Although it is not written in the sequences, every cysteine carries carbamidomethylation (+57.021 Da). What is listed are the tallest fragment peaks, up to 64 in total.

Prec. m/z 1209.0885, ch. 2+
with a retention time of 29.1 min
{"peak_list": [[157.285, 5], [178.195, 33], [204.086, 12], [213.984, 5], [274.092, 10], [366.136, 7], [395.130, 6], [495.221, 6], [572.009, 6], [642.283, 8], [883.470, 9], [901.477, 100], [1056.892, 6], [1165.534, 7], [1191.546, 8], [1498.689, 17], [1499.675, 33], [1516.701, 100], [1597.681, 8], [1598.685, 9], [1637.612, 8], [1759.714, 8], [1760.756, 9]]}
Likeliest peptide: (pyro)-QPHRPIERADAM(ox)DTSDRPGLR
Match confidence: 60%
Neutral mass: 2416.162 Da
Identified fragments: 883.470: y8-H2O, 901.477: y8, 1498.689: b13-H2O, 1499.675: b13-NH3, 1516.701: b13

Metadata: Sample organism: Homo sapiens. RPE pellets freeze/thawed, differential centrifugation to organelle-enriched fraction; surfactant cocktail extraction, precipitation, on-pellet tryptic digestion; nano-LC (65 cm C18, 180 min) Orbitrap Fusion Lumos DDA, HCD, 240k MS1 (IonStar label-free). Cleavage enzyme: trypsin. Spectra were acquired on Orbitrap Fusion Lumos.